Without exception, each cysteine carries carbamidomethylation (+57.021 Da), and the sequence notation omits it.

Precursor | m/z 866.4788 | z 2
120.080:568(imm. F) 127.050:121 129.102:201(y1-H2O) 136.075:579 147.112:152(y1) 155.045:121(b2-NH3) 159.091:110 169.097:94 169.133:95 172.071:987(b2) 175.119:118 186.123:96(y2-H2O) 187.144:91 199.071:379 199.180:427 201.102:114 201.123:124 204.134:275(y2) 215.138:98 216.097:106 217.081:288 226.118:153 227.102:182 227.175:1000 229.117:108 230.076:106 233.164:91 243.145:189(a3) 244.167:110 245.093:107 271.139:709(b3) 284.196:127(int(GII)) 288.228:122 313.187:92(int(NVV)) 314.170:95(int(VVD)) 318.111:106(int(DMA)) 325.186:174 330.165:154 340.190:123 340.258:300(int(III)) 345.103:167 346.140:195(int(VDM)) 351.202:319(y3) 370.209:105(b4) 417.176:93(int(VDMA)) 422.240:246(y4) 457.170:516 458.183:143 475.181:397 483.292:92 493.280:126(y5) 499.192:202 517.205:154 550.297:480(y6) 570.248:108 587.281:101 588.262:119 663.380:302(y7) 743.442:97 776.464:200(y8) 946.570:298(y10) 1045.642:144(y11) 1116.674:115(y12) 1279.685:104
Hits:
  GNVVDMAVGIIIGAAFGK [99%]
Matched intensity: 47% | Bond coverage: 14 of 17 | Residues the ladder does not order: G1-N2, D5-M6, G9-I10

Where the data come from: Peptides were produced with trypsin as the protease. Spectra were recorded on Q Exactive using HCD fragmentation.